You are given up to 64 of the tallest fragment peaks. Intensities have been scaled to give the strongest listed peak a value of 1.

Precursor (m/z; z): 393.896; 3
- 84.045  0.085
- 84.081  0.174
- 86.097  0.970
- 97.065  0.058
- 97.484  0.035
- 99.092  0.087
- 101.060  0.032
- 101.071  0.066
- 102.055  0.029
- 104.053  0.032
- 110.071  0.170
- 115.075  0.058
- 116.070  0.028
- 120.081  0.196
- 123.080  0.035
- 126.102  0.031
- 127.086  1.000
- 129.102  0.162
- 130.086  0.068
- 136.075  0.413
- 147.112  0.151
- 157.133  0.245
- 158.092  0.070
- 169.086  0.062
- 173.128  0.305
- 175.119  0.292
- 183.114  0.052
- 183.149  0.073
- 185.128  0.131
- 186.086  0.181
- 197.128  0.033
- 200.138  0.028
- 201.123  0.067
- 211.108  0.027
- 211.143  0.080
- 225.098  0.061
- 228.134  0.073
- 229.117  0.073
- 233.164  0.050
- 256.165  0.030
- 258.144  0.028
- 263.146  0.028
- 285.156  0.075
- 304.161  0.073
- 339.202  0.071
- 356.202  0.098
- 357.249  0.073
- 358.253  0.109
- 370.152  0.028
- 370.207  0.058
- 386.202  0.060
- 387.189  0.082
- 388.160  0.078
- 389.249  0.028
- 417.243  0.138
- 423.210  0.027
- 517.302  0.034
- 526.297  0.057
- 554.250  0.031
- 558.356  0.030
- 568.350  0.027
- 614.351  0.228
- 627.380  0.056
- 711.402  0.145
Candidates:
  AIANVPPIQEK, 0.99
Molecular formula: C53H90N14O16; Theoretical neutral mass: 1178.6659 Da; Share of listed intensity explained: 40%; Bond coverage: 7 of 10; Protein: Crooked neck-like protein 1 (Crnkl1, P63154); Position in protein: 356-366; Measured neutral mass: 1178.666 Da; Residues whose order the peaks leave open: A1-I2, I8-E10
Peak annotations: imm. E-H2O = 84.045 | imm. K-NH3 = 84.081 | imm. L/I = 86.097 | imm. Q = 101.071 | imm. E = 102.055 | y1-H2O = 129.102 | y1-NH3 = 130.086 | y1 = 147.112 | a2 = 157.133 | b2 = 185.128 | b3 = 256.165 | y2-H2O = 258.144 | internal ANV = 285.156 | internal PIQ = 339.202 | y6 2+ = 356.202 | b4 = 370.207 | y3-H2O = 386.202 | y3-NH3 = 387.189 | y4 = 517.302 | y5 = 614.351 | y6 = 711.402

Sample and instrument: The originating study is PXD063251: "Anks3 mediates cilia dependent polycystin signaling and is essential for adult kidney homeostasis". Sample from Mus musculus. The study asks how Anks3 mediates cilia-dependent polycystin signaling in the kidney. Anks3 was immunoprecipitated from primary kidney cell cultures of an inducible Pkd1 conditional mouse line, with (Pkd1 knockout) or without (wild type) in vitro doxycycline induction, three mice each. The Anks3 interactors and phosphorylation changes were compared by label-free proteomics. Experimental condition: strain: Pkd1 flox/flox; Pax8rtTA; TetOCre; material: primary kidney cell culture; extract: anti-Anks3 immunoprecipitate, 75 kDa gel band. Digestion: trypsin. Mass spectrometer used: Q Exactive Plus.